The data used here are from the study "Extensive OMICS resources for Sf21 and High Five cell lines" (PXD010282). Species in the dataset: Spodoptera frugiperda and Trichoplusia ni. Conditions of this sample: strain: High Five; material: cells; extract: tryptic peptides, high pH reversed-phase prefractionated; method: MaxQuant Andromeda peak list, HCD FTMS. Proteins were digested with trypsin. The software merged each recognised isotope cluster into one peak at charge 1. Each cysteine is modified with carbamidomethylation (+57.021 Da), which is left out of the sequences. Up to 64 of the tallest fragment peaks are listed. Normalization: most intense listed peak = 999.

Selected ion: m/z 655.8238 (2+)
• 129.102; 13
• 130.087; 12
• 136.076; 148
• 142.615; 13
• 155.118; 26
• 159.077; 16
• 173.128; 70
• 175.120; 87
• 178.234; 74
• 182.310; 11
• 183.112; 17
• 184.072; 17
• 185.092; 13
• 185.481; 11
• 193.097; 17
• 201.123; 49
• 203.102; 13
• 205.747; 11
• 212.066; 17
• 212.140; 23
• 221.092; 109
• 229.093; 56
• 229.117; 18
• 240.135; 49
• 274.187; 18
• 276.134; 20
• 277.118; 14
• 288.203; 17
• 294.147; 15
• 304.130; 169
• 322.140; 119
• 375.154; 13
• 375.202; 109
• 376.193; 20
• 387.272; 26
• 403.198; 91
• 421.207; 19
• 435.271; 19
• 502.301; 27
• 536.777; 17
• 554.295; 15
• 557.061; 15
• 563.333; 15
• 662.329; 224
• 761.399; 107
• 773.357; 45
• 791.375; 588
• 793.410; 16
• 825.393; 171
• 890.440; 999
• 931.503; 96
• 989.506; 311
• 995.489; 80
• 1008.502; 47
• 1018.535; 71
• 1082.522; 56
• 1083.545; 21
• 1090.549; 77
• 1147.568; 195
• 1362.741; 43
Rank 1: YGTVVECDIVR
How sure: 0.99
PTMs: only the fixed ones; Neutral mass: 1309.633 Da; Order taken from the database: none
Fragment matches:
imm Y 136.076
internal GT 159.077
internal TV-CO 173.128
y1 175.120
internal TV-H2O 183.112
a2 193.097
internal TV 201.123
b2 221.092
internal VE 229.117
y2 274.187
a3 294.147
b3-H2O 304.130
b3 322.140
y3 387.272
b4-H2O 403.198
b4 421.207
y4 502.301
y9-H2O²⁺ 536.777
y5 662.329
y6-H2O 773.357
y6 791.375
y7 890.440
y8 989.506
y9 1090.549
y10 1147.568